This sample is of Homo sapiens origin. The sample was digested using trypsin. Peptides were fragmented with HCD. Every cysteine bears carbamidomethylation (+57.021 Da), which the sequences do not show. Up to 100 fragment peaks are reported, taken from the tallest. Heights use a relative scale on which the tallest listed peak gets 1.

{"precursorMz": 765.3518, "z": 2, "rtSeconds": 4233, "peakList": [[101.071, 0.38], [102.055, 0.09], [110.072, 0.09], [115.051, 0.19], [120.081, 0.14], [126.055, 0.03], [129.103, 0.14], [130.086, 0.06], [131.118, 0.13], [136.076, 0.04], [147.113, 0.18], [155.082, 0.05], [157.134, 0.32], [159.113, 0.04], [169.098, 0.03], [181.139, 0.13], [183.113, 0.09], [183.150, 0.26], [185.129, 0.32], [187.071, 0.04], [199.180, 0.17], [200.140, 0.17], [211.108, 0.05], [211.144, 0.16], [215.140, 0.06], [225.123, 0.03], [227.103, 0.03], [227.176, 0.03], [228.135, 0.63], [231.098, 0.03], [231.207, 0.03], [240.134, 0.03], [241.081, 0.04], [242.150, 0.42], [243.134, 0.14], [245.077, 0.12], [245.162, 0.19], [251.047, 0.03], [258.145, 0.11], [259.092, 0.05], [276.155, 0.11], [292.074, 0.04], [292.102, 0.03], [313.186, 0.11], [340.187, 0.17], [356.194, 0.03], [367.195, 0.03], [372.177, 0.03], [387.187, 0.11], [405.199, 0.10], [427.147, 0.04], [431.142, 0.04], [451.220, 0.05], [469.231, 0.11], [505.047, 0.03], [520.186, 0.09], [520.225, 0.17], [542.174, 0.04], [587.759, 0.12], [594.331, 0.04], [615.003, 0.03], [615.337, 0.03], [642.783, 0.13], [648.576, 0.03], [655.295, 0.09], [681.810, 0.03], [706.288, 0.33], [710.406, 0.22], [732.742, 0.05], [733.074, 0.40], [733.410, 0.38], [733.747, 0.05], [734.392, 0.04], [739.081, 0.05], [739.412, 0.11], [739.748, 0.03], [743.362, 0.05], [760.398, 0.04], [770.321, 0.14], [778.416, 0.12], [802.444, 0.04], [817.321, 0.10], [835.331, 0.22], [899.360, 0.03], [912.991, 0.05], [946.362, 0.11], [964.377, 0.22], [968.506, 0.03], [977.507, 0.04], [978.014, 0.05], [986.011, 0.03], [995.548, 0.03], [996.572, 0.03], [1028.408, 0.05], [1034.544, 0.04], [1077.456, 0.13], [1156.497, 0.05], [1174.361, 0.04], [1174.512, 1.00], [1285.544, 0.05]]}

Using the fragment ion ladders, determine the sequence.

The 2+ precursor ion, m/z 765.3518, has neutral mass 1528.689 Da.

The y-ion series, read from the C-terminus, with a start of 19.018 (water plus a proton):
y1 147.113: +128.095 = K
y2 276.155: +129.042 = E
y3 405.199: +129.044 = E
y4 520.225: +115.026 = D
y? 706.288: +186.063 = a gap (could be W, or A + D, or E + G, in either order)
y? 835.331: +129.043 = E
y? 964.377: +129.046 = E
y? 1077.456: +113.079 = L/I
y? 1174.512: +97.056 = P
Mass difference, last y ion to MH+: 355.18 = a gap of unknown composition

b ladder, starting at 1.007 for a proton, read from the N-terminus:
b? 115.051: +114.044 = possibly N, or G + G
b? 228.135: +113.084 = L/I
b? 356.194: +128.059 = Q

From these steps alone: {114.044}LQPLEE{186.063}DEEK. L is written for L/I.

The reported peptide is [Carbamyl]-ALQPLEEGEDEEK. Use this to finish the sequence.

114.044: [Carbamyl]-A, 114.043 by calculation
186.063: GE, 186.064 by calculation
Total: 1528.689 Da calculated, 1528.689 Da from the precursor.

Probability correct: 0.99
Assignments: 101.071 immonium Q | 102.055 immonium E | 115.051 b1 | 129.103 y1-H2O | 130.086 y1-NH3 | 147.113 y1 | 200.140 a2 | 228.135 b2 | 258.145 y2-H2O | 276.155 y2 | 340.187 int. PLE | 356.194 b3 | 372.177 int. LEE | 387.187 y3-H2O | 405.199 y3 | 431.142 int. EGED | 469.231 int. PLEE | 520.225 y4 | 587.759 y10++ | 642.783 y11-H2O++ | 655.295 int. PLEEGE | 706.288 y6 | 817.321 y7-H2O | 835.331 y7 | 946.362 y8-H2O | 964.377 y8 | 1077.456 y9 | 1156.497 y10-H2O | 1174.512 y10 | 1285.544 y11-NH3